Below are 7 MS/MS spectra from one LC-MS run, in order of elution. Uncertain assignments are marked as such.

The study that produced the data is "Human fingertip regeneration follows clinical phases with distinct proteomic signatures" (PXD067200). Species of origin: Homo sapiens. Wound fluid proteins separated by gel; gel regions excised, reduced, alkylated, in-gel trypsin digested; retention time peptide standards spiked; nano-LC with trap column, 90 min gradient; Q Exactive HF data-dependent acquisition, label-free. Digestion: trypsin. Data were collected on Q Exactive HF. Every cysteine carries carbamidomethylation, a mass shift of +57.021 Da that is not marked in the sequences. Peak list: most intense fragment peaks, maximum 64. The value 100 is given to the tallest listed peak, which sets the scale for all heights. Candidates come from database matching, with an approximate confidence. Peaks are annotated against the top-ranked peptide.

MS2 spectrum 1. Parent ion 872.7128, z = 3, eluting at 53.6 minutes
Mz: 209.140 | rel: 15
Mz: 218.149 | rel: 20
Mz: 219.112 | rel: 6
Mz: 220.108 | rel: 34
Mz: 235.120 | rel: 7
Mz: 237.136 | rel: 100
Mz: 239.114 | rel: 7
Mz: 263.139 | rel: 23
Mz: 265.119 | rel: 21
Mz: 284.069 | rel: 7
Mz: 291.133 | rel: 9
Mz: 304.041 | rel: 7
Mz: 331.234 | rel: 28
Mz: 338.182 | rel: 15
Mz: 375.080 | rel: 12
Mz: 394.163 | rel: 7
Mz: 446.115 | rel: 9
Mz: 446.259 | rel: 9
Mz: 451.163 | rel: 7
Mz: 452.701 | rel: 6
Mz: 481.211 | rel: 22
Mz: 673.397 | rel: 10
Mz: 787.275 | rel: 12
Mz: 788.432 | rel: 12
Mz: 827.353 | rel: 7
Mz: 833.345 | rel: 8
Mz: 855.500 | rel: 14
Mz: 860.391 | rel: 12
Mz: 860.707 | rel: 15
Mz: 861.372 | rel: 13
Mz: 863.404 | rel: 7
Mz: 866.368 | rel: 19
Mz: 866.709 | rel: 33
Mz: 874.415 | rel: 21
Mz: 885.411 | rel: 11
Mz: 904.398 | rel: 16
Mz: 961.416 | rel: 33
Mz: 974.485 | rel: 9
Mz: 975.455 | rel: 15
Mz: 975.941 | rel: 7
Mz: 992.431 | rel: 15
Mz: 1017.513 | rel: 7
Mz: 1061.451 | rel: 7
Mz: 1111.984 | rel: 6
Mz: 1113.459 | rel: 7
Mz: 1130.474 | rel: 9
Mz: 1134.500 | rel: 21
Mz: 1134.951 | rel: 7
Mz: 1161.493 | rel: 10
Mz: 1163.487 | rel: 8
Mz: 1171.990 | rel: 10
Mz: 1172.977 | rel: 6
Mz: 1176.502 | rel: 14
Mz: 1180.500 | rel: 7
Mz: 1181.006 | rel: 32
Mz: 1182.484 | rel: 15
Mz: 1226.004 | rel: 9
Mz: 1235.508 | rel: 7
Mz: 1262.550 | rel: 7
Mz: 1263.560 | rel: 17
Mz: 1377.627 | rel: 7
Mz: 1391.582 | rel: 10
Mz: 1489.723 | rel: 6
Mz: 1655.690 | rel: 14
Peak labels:
mz,ion
263.139,a2
291.133,b2
451.163,b3
861.372,b14^2+
866.709,precursor-H2O^3+
975.455,y16^2+
992.431,b16^2+
1111.984,b18-H2O^2+
1163.487,y19^2+
1235.508,b10
Ranked matches:
1) (+26.02)-TYCSEPEKVDKDNEDFQESNR (confidence 25%)
2) another sequence or form (confidence 75%)
Observed mass: 2615.117 Da

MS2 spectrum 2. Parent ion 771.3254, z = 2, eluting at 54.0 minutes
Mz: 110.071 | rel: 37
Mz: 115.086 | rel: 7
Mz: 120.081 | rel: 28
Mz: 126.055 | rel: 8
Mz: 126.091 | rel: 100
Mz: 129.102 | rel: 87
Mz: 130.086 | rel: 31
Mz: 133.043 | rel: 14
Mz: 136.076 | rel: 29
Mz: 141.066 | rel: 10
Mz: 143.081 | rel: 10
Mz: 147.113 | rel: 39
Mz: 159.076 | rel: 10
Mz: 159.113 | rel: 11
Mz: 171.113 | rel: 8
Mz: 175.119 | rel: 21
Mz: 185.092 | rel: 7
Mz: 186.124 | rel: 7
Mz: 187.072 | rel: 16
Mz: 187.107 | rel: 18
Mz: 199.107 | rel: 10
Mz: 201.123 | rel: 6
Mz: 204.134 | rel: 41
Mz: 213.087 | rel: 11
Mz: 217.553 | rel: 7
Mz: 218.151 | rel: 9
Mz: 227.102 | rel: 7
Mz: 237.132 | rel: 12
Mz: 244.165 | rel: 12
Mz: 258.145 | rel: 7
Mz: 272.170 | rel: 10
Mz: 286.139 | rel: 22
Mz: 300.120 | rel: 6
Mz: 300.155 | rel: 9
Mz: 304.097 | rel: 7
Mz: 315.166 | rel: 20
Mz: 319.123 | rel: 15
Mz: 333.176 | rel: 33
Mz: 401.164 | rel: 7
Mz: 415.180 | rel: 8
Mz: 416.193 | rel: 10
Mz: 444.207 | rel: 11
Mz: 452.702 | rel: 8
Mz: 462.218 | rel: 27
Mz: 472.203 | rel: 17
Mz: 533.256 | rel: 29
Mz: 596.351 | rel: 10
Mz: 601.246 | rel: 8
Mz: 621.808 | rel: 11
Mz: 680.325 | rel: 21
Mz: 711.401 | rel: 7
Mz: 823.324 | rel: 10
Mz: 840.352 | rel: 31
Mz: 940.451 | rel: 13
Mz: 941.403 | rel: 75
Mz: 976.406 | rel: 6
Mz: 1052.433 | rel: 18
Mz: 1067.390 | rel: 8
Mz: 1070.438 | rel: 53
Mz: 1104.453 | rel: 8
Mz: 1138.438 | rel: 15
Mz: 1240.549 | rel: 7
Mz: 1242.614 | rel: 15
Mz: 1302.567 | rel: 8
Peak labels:
mz,ion
120.081,immonium F
126.091,immonium K(ac)-NH3
129.102,y1-H2O
130.086,y1-NH3
133.043,immonium C(cam)
147.113,y1
159.076,a2
186.124,y2-H2O
187.072,b2
187.107,y2-NH3
204.134,y2
258.145,int DK(+42.01)-CO
286.139,int DK(+42.01)
300.155,int K(+42.01)E
315.166,y3-H2O
333.176,y3
401.164,int DDK(+42.01)
415.180,int DK(+42.01)E
444.207,y4-H2O
462.218,y4
472.203,b4
533.256,y5
601.246,b5
680.325,y6
823.324,y7-NH3
840.352,y7
941.403,y8
1052.433,y9-H2O
1070.438,y9
1240.549,y10
Ranked matches:
1) ADDK(+42.01)ETCFAEEGK (confidence 90%)
Formula: C63H96N16O27S; Explained intensity: 68%; Observed mass: 1540.636 Da

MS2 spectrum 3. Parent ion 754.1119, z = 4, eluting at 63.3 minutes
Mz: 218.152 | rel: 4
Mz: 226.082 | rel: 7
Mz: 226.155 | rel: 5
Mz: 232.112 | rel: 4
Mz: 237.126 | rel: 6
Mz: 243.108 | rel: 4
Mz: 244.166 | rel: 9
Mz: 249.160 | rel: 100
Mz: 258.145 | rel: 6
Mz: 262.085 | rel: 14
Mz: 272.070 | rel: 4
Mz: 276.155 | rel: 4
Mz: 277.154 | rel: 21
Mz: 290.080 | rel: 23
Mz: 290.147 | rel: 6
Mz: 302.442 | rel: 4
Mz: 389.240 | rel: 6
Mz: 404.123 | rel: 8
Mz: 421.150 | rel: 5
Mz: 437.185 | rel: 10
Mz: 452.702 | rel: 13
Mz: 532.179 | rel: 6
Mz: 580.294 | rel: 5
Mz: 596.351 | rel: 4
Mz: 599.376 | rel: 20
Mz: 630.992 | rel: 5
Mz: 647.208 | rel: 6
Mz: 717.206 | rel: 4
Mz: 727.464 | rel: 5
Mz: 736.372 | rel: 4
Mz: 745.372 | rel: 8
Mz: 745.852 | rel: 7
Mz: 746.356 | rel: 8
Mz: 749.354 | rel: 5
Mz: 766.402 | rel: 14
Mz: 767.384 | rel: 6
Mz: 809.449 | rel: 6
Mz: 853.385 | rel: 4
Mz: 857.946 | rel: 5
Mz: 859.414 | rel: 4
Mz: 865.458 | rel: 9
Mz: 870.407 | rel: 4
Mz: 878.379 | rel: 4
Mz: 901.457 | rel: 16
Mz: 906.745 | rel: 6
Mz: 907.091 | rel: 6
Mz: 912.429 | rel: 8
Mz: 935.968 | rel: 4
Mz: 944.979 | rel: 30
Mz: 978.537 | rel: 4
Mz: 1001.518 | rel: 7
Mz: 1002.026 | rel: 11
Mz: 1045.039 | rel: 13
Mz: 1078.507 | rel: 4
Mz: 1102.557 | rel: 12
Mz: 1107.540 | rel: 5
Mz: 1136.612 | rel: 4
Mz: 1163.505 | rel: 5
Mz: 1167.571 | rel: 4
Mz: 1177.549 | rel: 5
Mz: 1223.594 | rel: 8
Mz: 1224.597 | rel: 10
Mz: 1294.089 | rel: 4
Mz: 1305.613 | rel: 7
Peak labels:
mz,ion
249.160,a2
258.145,y2-H2O
276.155,y2
277.154,b2
389.240,y3
404.123,int CEN
437.185,b3
532.179,int CENQ
599.376,y5
630.992,y15^3+
727.464,y6
1167.571,y19^2+
1224.597,y20^2+
1305.613,y10
Ranked matches:
1) YICENQDSISSK(+42.01)LKECCEKPLLEK (confidence 20%)
2) YICENQDSISSKLK(+42.01)ECCEKPLLEK (confidence 15%)
3) another sequence or form (confidence 65%)
Too few site-determining ions to place the modification firmly.
Observed mass: 3012.418 Da

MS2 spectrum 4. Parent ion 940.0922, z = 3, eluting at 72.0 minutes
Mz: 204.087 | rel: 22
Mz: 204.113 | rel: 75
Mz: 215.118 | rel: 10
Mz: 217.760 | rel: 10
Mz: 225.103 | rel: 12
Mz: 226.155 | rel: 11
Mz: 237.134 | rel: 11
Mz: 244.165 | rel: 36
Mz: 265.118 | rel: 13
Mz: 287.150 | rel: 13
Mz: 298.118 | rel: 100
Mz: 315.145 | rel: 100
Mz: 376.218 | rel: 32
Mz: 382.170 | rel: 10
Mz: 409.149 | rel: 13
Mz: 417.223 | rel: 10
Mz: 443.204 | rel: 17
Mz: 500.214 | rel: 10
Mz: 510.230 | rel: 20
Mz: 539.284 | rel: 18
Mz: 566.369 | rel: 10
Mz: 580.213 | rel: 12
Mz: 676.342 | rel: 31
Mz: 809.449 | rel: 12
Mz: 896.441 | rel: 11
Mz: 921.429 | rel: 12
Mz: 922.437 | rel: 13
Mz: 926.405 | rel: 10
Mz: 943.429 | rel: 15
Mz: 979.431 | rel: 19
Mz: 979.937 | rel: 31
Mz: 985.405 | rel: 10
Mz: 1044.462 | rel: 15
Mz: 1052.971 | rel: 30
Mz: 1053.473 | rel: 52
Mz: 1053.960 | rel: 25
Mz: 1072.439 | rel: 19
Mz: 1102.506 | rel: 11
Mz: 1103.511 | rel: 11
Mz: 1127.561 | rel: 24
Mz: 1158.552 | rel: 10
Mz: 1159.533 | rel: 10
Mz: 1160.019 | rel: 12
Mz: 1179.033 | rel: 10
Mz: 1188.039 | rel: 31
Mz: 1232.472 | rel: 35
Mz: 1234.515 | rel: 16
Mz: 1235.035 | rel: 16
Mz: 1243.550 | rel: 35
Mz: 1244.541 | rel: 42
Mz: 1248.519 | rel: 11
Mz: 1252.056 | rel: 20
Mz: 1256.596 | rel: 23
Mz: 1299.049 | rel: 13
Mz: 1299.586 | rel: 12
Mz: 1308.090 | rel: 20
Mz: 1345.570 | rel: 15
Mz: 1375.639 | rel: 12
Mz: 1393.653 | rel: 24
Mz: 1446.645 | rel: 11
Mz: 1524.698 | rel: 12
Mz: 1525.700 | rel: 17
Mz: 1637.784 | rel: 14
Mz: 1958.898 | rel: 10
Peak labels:
mz,ion
265.118,int YT
287.150,a2
298.118,b2-NH3
315.145,b2
376.218,y3
539.284,y4
676.342,y5
926.405,y7-NH3
943.429,y7
979.431,y16^2+
979.937,y16^2+ isotope
1044.462,y17-NH3^2+
1052.971,y17^2+
1053.473,y17^2+ isotope
1102.506,y18^2+
1127.561,y9
1159.533,y19^2+
1179.033,y20-H2O^2+
1188.039,y20^2+
1243.550,y21-H2O^2+
1256.596,y10
1308.090,y22-NH3^2+
1375.639,y11-H2O
1393.653,y11
1524.698,y12
1525.700,y12 isotope
Ranked matches:
1) WQEGNVFSCSVMHEALH(+15.99)NHYTQK (confidence 35%)
2) another sequence or form (confidence 65%)
Observed mass: 2817.255 Da

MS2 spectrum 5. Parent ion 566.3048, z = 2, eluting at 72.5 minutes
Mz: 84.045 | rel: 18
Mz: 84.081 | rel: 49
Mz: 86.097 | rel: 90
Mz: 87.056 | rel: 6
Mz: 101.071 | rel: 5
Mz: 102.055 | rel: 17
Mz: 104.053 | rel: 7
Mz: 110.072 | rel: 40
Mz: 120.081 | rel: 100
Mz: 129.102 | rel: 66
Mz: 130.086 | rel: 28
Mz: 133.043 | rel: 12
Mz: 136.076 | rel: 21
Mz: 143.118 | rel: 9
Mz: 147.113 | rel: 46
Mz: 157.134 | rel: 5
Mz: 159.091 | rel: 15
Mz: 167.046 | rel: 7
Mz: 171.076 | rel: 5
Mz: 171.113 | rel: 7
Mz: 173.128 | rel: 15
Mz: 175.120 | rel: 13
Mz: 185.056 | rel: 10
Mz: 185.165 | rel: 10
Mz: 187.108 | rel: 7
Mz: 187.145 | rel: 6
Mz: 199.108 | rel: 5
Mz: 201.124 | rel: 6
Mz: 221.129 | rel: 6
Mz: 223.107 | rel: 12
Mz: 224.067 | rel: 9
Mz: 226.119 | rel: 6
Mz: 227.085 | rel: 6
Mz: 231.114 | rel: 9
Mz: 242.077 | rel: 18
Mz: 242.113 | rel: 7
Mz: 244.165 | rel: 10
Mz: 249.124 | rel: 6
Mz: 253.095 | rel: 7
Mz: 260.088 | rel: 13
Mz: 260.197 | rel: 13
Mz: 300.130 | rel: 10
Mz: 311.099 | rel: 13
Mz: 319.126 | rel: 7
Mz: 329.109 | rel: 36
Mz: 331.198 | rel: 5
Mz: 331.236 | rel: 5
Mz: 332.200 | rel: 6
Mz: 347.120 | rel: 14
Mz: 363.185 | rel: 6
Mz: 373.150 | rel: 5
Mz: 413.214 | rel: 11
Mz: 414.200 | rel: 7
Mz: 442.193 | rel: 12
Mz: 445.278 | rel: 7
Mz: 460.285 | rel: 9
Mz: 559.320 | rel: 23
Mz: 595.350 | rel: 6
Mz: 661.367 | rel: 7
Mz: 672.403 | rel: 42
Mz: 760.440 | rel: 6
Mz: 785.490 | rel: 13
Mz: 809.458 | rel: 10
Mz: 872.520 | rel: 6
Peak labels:
mz,ion
84.081,immonium K-NH3
86.097,immonium L/I
87.056,immonium N
129.102,y1-H2O
130.086,y1-NH3
147.113,y1
185.056,b2-H2O
242.077,b3-H2O
260.088,b3
260.197,y2
300.130,int NNA
319.126,a4
329.109,b4-H2O
331.236,y3
347.120,b4
413.214,int LNNA
442.193,b5-H2O
445.278,y4
559.320,y5
672.403,y6
785.490,y7
872.520,y8
Ranked matches:
1) (+27.99)-SSGSLLNNAIK (confidence 80%)
2) another sequence or form (confidence 20%)
Observed mass: 1130.595 Da

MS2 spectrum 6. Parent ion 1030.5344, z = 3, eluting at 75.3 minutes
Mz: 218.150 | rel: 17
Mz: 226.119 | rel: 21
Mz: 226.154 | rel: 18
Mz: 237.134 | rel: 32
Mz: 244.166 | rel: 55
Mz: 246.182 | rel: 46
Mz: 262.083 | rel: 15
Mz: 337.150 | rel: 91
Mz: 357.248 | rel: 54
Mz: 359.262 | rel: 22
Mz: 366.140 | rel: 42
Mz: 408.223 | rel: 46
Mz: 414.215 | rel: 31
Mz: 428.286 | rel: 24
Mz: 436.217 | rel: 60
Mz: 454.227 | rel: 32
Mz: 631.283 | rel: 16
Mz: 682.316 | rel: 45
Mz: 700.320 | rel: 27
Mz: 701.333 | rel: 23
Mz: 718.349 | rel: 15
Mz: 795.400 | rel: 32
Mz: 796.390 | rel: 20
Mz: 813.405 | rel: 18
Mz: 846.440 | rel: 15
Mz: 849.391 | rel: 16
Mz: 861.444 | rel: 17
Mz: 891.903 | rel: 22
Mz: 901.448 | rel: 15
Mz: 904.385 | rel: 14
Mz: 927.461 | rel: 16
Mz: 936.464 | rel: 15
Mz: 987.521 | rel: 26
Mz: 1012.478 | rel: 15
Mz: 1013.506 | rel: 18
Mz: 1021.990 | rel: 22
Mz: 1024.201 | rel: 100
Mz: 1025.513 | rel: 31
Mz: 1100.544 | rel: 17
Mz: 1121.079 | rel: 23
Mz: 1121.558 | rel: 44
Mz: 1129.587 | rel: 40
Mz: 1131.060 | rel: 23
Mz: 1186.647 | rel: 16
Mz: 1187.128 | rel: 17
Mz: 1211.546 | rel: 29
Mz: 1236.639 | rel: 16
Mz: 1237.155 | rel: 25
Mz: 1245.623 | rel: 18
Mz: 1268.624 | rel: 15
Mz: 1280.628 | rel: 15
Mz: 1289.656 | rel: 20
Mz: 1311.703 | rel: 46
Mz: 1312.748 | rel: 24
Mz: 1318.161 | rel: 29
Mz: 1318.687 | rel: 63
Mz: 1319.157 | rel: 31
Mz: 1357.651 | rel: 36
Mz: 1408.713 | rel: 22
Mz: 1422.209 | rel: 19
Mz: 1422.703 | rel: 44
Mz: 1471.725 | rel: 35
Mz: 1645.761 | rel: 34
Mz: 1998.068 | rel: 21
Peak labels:
mz,ion
246.182,y2
337.150,b3-H2O
359.262,y3
436.217,b4-H2O
454.227,b4
700.320,b6-H2O
718.349,b6
813.405,b7-H2O
987.521,y25^3+
1013.506,b17-NH3^2+
1025.513,b9
1121.079,y19-H2O^2+
1186.647,y20^2+
1237.155,y21^2+
1318.687,y22^2+
1357.651,b23-NH3^2+
1422.703,b24^2+
Ranked matches:
1) EPQVYTLPPSREEMTK(+42.05)NQVSLTCLVK (confidence 30%)
2) another sequence or form (confidence 70%)
Observed mass: 3088.581 Da

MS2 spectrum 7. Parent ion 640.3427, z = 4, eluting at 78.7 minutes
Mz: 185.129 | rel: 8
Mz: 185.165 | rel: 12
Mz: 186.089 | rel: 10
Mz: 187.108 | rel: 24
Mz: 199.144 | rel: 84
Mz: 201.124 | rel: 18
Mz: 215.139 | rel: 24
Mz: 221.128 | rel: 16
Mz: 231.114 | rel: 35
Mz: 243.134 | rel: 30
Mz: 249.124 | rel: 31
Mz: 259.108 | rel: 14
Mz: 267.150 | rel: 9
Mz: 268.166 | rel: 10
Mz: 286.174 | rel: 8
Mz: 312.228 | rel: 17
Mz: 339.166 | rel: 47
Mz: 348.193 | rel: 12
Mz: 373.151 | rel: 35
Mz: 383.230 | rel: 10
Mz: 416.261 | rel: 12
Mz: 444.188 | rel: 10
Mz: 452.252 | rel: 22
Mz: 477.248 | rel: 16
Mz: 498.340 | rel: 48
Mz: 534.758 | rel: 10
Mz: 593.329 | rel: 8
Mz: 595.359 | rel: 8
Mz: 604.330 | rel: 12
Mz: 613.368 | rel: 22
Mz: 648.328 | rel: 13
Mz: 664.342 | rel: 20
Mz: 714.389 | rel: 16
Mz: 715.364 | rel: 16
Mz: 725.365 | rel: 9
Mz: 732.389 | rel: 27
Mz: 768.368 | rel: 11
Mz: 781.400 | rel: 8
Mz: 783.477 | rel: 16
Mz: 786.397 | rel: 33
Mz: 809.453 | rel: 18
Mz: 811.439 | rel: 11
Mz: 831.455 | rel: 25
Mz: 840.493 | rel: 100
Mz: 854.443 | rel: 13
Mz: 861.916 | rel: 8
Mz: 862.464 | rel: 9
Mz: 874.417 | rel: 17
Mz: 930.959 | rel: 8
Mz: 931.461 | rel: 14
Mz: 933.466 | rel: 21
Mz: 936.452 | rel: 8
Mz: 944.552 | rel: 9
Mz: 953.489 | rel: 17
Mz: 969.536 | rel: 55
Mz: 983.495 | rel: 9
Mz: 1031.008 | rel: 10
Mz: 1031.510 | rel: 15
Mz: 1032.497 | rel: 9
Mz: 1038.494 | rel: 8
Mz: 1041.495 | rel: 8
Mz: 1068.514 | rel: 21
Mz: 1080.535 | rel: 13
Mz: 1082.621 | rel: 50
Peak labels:
mz,ion
199.144,b2
268.166,b3-H2O
286.174,b3
477.248,y3
534.758,y8^2+
725.365,y17^3+
831.455,b15^2+
874.417,y13^2+
930.959,y14^2+
931.461,y14^2+ isotope
936.452,y7-H2O
1031.008,y16^2+
1031.510,y16^2+ isotope
1068.514,y8
Ranked matches:
1) VVSVLTVLHQDWLNGKEYK(+42.01)CK (confidence 30%)
2) VVSVLTVLHQDWLNGKEYKCK(+42.01) (confidence 5%)
3) another sequence or form (confidence 65%)
Too few site-determining ions to place the modification firmly.
Observed mass: 2557.342 Da